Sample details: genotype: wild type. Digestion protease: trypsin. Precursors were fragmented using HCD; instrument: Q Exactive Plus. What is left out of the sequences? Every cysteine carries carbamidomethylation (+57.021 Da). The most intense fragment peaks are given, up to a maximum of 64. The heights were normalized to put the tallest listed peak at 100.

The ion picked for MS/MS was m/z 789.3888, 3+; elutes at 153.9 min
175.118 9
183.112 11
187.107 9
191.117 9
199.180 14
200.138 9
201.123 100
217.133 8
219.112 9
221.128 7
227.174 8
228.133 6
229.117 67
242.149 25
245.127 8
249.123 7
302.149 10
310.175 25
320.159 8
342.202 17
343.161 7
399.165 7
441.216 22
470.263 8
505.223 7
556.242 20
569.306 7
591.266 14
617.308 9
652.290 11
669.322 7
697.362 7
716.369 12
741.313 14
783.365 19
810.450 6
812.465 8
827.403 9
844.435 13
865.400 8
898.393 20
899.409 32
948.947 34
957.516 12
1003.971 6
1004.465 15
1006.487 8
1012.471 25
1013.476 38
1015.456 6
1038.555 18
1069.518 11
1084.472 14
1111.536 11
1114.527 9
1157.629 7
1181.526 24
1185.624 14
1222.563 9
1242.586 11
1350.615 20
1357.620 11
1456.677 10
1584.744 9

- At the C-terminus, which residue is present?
  Lysine [K].

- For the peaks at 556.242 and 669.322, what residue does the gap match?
  Spacing 113.080 -> leucine or isoleucine (L/I), residue mass 113.084.

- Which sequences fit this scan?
  1. DLLQVSRPEFPWDNIDMYK 0.99

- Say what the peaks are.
  310.175 [y2 +YK]; 441.216 [y3 +M]; 556.242 [y4 +D]; 669.322 [y5 +I]; 783.365 [y6 +N]; 898.393 [y7 +D]; 1084.472 [y8 +W]; 1181.526 [y9 +P]; 591.266 [y9++]; 899.409 [y14++]; 948.947 [y15++ +V]; 1069.518 [y17++ +LQ]; 229.117 [b2 +DL]; 342.202 [b3 +L]; 470.263 [b4 +Q]; 812.465 [b7 +VSR]; 1038.555 [b9 +PE]; 1185.624 [b10 +F]; 1003.971 [y16-H2O++]; 1004.465 [y16-NH3++]; 201.123 [a2]; 1157.629 [a10]; 187.107 [int(VS)]; 199.180 [int(LL-CO)]; 200.138 [int(QV-CO)]; 217.133 [int(FP-CO)]; 227.174 [int(LL)]; 228.133 [int(QV)]; 242.149 [int(LQ)]; 245.127 [int(FP)]; 343.161 [int(DNI)]; 399.165 [int(PWD)]; 741.313 [int(PWDNID)]

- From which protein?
  Proenkephalin-A (Penk, P22005), residues 67 to 85.